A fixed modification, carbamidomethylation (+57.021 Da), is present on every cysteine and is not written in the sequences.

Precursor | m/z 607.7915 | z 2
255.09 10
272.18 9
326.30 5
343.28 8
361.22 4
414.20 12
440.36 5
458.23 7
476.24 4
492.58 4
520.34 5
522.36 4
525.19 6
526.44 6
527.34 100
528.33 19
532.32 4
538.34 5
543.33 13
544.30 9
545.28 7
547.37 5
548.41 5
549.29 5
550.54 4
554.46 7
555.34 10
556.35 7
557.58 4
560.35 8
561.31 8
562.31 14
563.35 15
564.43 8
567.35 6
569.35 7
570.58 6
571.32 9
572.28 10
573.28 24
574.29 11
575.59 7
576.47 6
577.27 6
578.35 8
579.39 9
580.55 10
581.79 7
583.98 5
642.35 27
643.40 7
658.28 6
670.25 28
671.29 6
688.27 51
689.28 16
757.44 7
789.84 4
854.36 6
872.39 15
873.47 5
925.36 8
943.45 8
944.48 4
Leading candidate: [+42.0106]-SGRDDDIAAPR
Estimated probability: 85%
Next best: anything else - 15%
Modified residues: acetylation on the N-terminus
Formula: C48H79N17O20
Precursor error: -0.2 ppm
Intensity explained: 55%
Bonds covered: 6 of 10
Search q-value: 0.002
Measured neutral mass: 1213.568 Da
Residues the ladder does not order: G2-D4, P10-R11
Annotated peaks: y2 (272.18) | y4 (414.20) | y5 (527.34) | y6 (642.35) | y7 (757.44) | y10++ (543.33) | b4 (458.23) | b5 (573.28) | b6 (688.27) | b9 (943.45) | b6-H2O (670.25) | b9-H2O (925.36) | y3 or b3 (343.28) | y8 or b8 (872.39) | y5 M+1 (528.33) | b5 M+1 (574.29) | y6 M+1 (643.40) | b6 M+1 (689.28) | b9 M+1 (944.48)

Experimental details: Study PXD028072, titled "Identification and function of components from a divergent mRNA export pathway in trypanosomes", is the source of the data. The sample originates from Trypanosoma cruzi Dm28c. The study looks for protein interactors of the mRNA export factors TcSub2 and TceIF4AIII in Trypanosoma cruzi, to find new parts of the trypanosome mRNA maturation and export machinery. Each bait purification is paired with a wild-type control purification. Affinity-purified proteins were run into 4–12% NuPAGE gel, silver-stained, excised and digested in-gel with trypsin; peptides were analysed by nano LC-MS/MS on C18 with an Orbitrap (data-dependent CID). Sample conditions: strain: Dm28c; treatment: pull-down bait TcSub2. Cleaved with trypsin. Mass spectrometer used: LTQ Orbitrap XL ETD. Fragment m/z values are accurate only to about 0.5.